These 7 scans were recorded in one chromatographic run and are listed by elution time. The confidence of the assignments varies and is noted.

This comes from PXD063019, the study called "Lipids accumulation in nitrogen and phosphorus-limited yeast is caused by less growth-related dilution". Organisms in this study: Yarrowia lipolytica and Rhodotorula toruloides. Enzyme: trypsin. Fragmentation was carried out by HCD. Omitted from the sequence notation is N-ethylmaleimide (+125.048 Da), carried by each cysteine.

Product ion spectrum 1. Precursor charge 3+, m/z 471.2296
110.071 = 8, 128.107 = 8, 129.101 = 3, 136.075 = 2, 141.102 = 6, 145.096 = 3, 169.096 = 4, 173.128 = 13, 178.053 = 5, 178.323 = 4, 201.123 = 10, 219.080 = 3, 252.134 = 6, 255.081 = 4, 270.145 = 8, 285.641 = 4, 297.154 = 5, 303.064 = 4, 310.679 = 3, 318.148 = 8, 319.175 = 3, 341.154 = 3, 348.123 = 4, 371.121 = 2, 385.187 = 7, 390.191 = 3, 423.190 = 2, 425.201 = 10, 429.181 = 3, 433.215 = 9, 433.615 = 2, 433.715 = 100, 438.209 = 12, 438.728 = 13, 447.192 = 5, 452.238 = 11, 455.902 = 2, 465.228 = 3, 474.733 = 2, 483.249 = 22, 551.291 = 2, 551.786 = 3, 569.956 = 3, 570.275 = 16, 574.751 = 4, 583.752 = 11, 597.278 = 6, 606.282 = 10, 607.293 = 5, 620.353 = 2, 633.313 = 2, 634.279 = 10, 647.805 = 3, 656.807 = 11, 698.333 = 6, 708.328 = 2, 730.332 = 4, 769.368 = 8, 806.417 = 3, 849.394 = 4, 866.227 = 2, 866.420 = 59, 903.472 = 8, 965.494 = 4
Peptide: not identified
Precursor neutral mass: 1410.667 Da

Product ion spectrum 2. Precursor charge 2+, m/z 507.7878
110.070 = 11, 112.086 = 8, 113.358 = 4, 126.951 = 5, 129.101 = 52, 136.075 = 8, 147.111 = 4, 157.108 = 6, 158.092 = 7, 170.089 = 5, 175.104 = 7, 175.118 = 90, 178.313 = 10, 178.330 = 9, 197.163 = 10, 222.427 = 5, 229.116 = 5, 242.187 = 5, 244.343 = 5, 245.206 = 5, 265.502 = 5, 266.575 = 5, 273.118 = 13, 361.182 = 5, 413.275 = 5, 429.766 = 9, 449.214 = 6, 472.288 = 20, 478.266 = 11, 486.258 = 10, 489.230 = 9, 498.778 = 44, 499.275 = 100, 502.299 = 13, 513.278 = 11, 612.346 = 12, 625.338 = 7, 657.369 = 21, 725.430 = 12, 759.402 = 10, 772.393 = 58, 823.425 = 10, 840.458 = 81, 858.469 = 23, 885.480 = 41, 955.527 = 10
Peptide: RVQEVLDR
Posterior probability: 95%
Elemental formula: C42H75N15O14 | Theoretical neutral mass: 1013.5618 Da | Precursor neutral mass: 1013.561 Da
Peaks accounted for:
112.09: R-NH3 immonium
157.11: y1-H2O
158.09: y1-NH3
175.12: y1
273.12: y2-NH3
498.78: parent-H2O++
499.28: parent-NH3++
502.30: y4
513.28: b4
612.35: b5
725.43: b6
759.40: y6
823.43: b7-NH3
840.46: b7
858.47: y7

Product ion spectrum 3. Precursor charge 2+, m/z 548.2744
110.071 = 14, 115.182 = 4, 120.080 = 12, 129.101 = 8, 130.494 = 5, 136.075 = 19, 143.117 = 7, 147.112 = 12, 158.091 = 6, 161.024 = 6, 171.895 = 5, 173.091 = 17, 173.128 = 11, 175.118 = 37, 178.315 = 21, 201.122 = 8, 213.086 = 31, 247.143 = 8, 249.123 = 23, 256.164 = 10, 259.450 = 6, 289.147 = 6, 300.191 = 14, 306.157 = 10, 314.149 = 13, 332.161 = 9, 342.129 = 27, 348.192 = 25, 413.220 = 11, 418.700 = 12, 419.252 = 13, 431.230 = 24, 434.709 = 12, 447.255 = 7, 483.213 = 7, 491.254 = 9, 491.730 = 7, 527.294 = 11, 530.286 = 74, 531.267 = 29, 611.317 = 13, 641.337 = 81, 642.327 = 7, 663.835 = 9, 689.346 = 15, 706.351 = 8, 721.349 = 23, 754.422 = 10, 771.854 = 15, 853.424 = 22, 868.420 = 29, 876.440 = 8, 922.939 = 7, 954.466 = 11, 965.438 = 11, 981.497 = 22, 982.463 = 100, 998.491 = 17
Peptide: none found
Precursor neutral mass: 1094.534 Da

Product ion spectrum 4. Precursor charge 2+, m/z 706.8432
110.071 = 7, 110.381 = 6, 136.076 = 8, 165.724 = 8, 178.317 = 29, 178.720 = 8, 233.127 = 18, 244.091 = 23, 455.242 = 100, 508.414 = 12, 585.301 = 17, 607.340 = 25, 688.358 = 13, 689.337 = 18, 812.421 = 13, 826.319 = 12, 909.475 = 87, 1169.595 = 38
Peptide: DQPYPPNSPELR
Posterior probability: 90%
Elemental formula: C62H93N17O21 | Theoretical neutral mass: 1411.6732 Da | Precursor neutral mass: 1411.672 Da
Peaks accounted for:
136.08: Y immonium
244.09: b2
455.24: y8++
585.30: y10++
812.42: y7
909.48: y8
1169.60: y10

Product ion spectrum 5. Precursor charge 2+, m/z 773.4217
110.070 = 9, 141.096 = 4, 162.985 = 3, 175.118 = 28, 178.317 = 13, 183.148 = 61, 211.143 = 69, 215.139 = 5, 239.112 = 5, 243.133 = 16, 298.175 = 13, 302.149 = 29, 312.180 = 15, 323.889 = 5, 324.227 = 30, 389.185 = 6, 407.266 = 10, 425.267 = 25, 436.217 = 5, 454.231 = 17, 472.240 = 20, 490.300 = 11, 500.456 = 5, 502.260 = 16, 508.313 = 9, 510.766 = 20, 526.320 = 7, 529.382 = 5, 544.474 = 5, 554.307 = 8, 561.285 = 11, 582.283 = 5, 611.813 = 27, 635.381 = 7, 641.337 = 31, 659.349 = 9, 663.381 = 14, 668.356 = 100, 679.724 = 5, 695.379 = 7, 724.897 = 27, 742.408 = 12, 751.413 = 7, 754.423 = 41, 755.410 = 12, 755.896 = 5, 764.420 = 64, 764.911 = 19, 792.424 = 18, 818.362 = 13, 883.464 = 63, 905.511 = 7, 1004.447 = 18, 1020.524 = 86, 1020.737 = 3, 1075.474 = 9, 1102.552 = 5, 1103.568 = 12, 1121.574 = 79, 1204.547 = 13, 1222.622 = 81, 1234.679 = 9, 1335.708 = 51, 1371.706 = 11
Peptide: none found
Precursor neutral mass: 1544.829 Da

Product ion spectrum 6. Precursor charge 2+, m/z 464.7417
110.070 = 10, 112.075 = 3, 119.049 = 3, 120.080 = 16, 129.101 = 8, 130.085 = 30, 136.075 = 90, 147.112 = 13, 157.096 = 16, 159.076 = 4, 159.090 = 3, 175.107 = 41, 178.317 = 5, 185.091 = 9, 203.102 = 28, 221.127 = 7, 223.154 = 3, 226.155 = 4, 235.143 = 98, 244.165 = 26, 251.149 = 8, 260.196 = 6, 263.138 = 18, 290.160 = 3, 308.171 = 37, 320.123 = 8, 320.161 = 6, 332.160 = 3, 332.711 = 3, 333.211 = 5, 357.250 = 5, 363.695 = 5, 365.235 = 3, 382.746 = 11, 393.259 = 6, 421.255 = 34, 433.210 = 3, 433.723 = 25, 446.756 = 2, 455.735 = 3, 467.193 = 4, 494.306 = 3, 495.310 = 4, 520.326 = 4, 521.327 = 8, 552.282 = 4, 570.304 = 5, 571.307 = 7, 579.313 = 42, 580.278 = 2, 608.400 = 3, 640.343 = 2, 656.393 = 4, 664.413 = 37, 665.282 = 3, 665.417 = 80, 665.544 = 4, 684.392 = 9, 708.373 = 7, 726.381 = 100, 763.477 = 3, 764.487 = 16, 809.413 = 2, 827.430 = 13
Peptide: TTFDGFLK
Posterior probability: 80%
Other possibilities: something unlisted, probability 20%
Precursor neutral mass: 927.469 Da
Peaks accounted for:
120.08: F immonium
129.10: y1-H2O
130.09: y1-NH3
147.11: y1
175.11: a2
185.09: b2-H2O
203.10: b2
260.20: y2
290.16: y5++
320.12: internal FDG
332.16: b3-H2O
363.70: y6++
433.21: internal DGFL
455.74: parent-H2O++
467.19: internal FDGF
579.31: y5
708.37: y6-H2O
726.38: y6
809.41: y7-H2O
827.43: y7

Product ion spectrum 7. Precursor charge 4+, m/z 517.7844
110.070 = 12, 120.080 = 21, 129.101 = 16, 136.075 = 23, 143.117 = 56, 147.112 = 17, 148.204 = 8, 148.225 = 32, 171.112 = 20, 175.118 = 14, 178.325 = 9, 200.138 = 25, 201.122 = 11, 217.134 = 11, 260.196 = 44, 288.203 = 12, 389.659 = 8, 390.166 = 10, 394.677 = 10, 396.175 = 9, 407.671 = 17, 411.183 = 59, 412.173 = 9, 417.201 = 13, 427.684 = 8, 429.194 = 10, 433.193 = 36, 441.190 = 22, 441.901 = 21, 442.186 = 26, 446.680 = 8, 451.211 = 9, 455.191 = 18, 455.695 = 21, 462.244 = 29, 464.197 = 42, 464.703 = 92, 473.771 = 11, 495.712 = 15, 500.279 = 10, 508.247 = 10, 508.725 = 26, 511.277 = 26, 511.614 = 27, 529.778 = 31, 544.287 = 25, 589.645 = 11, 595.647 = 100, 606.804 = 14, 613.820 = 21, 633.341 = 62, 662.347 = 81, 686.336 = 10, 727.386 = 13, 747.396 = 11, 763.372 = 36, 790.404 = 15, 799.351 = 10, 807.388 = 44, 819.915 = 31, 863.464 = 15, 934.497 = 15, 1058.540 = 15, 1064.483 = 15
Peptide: GLIPGHGLPPAPESDRVDLK
Posterior probability: 98%
Elemental formula: C92H150N26O28 | Theoretical neutral mass: 2067.1113 Da | Precursor neutral mass: 2067.108 Da
Peaks accounted for:
110.07: H immonium
129.10: y1-H2O
143.12: a2
147.11: y1
171.11: b2
260.20: y2
441.90: y12+++
462.24: internal PGHGL
529.78: y9++
544.29: y15+++
595.65: y17+++
613.82: y11++
633.34: y18+++
662.35: b14++
747.40: y14++
1058.54: y9